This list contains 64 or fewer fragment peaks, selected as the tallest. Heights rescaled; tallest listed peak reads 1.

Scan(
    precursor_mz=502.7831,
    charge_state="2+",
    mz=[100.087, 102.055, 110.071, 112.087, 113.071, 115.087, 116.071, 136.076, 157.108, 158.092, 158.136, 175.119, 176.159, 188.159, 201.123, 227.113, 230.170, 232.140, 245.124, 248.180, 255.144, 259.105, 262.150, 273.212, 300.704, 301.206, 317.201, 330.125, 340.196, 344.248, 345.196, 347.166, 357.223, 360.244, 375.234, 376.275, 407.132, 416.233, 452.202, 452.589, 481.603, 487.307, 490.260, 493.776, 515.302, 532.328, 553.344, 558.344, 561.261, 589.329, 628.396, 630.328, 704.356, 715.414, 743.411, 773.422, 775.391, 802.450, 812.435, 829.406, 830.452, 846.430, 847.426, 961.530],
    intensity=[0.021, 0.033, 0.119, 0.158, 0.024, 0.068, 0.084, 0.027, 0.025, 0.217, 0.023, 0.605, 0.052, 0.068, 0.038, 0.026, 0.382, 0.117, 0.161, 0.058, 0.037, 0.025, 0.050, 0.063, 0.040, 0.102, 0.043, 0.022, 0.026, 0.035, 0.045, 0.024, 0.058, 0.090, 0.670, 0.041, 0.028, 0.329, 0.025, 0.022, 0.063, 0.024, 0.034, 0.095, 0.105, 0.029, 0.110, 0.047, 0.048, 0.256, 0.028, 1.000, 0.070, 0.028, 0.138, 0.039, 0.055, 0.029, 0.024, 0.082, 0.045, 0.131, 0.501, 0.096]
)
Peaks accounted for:
| m/z | ion |
|---|---|
| 175.119 | y1 +R |
| 262.150 | y2 +S |
| 375.234 | y3 +L |
| 490.260 | y4 +D |
| 589.329 | y5 +V |
| 704.356 | y6 +D |
| 301.206 | b1 +(tmt)-A |
| 416.233 | b2 +D |
| 515.302 | b3 +V |
| 630.328 | b4 +D |
| 743.411 | b5 +L |
| 157.108 | y1-18 |
| 158.092 | y1-17 |
| 245.124 | y2-17 |
| 357.223 | y3-18 |
| 812.435 | b6-18 |
| 273.212 | a1 |
| 487.307 | a3 |
| 715.414 | a5 |
| 493.776 | precursor-18^2+ |
| 201.123 | int. LS |
| 112.087 | imm. R-17 |
| 230.170 | tag ion |
Proposed sequence: (tmt)-ADVDLSR [near certain, 99%]
Modifications: a TMT 6/10/11-plex tag on the N-terminus | Formula: C39[13C]4H74N11[15N]O15 | Calculated mass: 1003.5501 Da | Explained intensity: 65% | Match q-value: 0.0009 | Protein's organism: Nematostella vectensis | Measured neutral mass: 1003.552 Da

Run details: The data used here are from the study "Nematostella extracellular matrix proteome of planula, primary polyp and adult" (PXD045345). Source organism: Nematostella vectensis. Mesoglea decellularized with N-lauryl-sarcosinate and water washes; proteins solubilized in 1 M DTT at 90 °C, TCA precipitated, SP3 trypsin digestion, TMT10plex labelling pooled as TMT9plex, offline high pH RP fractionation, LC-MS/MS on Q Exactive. Experimental condition: material: decellularized mesoglea (extracellular matrix). Protease for the digest: trypsin. Spectra were acquired on Q Exactive.